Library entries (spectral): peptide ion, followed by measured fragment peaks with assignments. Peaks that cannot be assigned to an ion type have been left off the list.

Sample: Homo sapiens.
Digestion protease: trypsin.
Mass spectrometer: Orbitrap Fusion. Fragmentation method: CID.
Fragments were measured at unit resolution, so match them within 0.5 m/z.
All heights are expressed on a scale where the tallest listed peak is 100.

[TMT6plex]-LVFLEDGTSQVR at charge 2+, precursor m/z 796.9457
343.2[23%] b1
442.3[26%] b2
589.4[28%] b3
647.3[100%] y6
648.3[16%] y6 iso1
702.5[30%] b4
703.7[10%] b4 iso1
762.0[70%] y7
787.7[32%] p-H2O 2+
831.4[22%] b5
946.3[77%] b6
947.5[19%] b6 iso1
1250.4[34%] y11
1251.3[8%] y11 iso1
P(correct): 99%

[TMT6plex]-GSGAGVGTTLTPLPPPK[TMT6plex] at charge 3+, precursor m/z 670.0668
334.3[82%] y4 2+
376.3[24%] y1
377.3[7%] y1 iso1
439.3[34%] y6 2+
459.3[21%] b9 2+
473.4[44%] y2
474.4[11%] y2 iso1
489.7[25%] y7 2+
516.1[18%] b10 2+
557.4[26%] b11-H2O 2+
559.0[7%] b5
566.6[100%] b11 2+
570.3[29%] y3
605.9[31%] b12-H2O 2+
615.1[17%] b12 2+
658.1[29%] b6
662.4[29%] b13-H2O 2+
816.3[9%] b8
877.4[48%] y6
878.4[14%] y6 iso1
917.2[14%] b9
978.4[8%] y7
1030.4[9%] b10
1131.3[27%] b11
1132.3[18%] b11 iso1
1341.6[14%] b13
1342.7[9%] b13 iso1
P(correct): 99%

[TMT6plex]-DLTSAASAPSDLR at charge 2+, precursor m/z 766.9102
288.2[27%] y2
345.2[11%] b1
458.3[5%] b2
531.2[4%] a3
559.3[5%] b3
587.2[6%] y5
646.2[5%] b4
658.2[5%] y6
689.2[3%] a5
699.3[7%] b5-H2O
717.0[11%] b5
745.5[100%] y7
758.1[52%] p-H2O 2+
788.3[10%] b6
816.2[5%] y8
817.1[3%] y8 iso1
875.2[10%] b7
887.2[4%] y9
928.4[11%] b8-H2O
946.3[15%] b8
974.3[6%] y10
1075.2[9%] y11
1245.3[41%] b11
1246.5[8%] b11 iso1
1358.6[5%] b12
P(correct): 99%

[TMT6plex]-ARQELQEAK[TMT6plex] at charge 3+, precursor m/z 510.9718
343.7[32%] y4-H2O 2+
357.7[83%] b4 2+
376.3[42%] y1
377.4[8%] y1 iso1
440.3[7%] b2-NH3
447.3[100%] y2
448.3[16%] y2 iso1
457.5[34%] b2
478.5[85%] b6 2+
505.1[95%] p-H2O 3+
529.0[28%] y7-H2O 2+
542.9[82%] b7 2+
568.3[10%] b3-NH3
569.2[5%] b3-NH3 iso1
576.3[68%] y3
577.3[17%] y3 iso1
704.4[32%] y4
P(correct): 99%